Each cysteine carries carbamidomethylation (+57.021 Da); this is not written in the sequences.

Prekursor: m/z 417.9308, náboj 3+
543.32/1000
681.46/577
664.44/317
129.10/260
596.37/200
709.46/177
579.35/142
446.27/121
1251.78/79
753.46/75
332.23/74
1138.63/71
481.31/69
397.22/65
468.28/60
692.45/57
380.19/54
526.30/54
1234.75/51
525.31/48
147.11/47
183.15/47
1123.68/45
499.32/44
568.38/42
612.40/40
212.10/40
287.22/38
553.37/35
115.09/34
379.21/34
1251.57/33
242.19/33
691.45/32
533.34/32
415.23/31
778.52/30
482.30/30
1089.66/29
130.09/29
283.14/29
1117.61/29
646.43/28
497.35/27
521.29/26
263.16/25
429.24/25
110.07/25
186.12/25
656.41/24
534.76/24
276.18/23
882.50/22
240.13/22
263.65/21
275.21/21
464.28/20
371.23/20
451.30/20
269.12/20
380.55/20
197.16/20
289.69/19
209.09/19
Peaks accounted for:
147.11 → y1
275.21 → y2
332.23 → y3
446.27 → y4
543.32 → y5
656.41 → y6
753.46 → y7
882.50 → y8
1123.68 → y10
242.19 → b2
499.32 → b4
596.37 → b5
709.46 → b6
129.10 → y1-H2O
130.09 → y1-NH3
429.24 → y4-NH3
526.30 → y5-NH3
263.65 → y5-NH3++
481.31 → b4-H2O
482.30 → b4-NH3
579.35 → b5-NH3
289.69 → b5-H2O++
691.45 → b6-H2O
568.38 → a5
681.46 → a6
1251.78 → parent
186.12 → int(GK)
212.10 → int(PN)
269.12 → int(PNG)
371.23 → int(LKE)
397.22 → int(PNGK)
468.28 → int(LKEP)
Peptide: KLKEPLPNGKK - 0.99
PTMs: none
Share of listed intensity explained: 72%
From protein: Lysine-specific demethylase 5B (KDM5B, Q9UGL1)
Protein's organism: Homo sapiens
Neutral mass: 1250.771 Da

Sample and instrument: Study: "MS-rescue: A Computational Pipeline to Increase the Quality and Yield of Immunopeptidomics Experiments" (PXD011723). The sample is from Homo sapiens. There was no protease digestion in this experiment. The instrument used was Orbitrap Fusion Lumos.